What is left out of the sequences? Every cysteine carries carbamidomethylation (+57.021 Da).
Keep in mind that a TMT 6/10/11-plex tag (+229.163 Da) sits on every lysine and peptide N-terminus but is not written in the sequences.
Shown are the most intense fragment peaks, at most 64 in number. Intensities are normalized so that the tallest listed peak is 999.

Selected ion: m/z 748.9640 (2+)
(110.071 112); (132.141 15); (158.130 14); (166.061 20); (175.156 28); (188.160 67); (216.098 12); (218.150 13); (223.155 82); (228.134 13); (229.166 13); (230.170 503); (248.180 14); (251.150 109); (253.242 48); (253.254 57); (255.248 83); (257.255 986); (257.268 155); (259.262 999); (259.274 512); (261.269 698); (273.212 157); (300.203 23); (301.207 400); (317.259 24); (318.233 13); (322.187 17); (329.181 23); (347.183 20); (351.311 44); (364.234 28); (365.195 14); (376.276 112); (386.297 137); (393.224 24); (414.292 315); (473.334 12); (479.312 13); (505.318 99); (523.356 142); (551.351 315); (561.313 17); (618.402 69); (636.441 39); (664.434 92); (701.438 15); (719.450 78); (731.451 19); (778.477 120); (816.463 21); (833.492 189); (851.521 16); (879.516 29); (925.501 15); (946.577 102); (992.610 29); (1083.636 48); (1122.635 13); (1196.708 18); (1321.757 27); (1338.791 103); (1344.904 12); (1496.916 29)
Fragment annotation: y1 = 376.276, y2 = 505.318, y3 = 618.402, y4 = 719.450, y5 = 833.492, y6 = 946.577, y7 = 1083.636, b1 = 301.207, b2 = 414.292, b3 = 551.351, b4 = 664.434, b5 = 778.477, b6 = 879.516, b7 = 992.610, y4-H2O = 701.438, y5-NH3 = 816.463, a1 = 273.212, a2 = 386.297, a3 = 523.356, a4 = 636.441, precursor = 1496.916, internal-LNT = 329.181, internal-LHL = 364.234, internal-HLN = 365.195, imm. H = 110.071, cleaved tag = 230.170
Likeliest peptide: ALHLNTLEK
Assignment confidence: very strong, 99%
Lower-ranked matches: none
Modifications: only the fixed ones
Molecular formula: C62[13C]8H119N15[15N]2O18
Calculated monoisotopic mass: 1495.9128 Da
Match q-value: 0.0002
Neutral mass: 1495.913 Da

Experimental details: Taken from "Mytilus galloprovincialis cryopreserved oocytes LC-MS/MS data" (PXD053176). The sample was obtained from Mytilus galloprovincialis. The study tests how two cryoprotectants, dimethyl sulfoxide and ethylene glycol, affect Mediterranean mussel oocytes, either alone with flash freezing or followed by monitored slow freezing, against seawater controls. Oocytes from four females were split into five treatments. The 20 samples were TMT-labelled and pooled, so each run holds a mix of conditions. The sample: material: oocytes; multiplexed conditions: seawater control, DMSO 1.5 M, ethylene glycol 1.5 M, each cryoprotectant with flash freezing or monitored slow freezing; fraction: 6. For digestion, trypsin was used. The instrument in this experiment was LTQ Orbitrap Elite.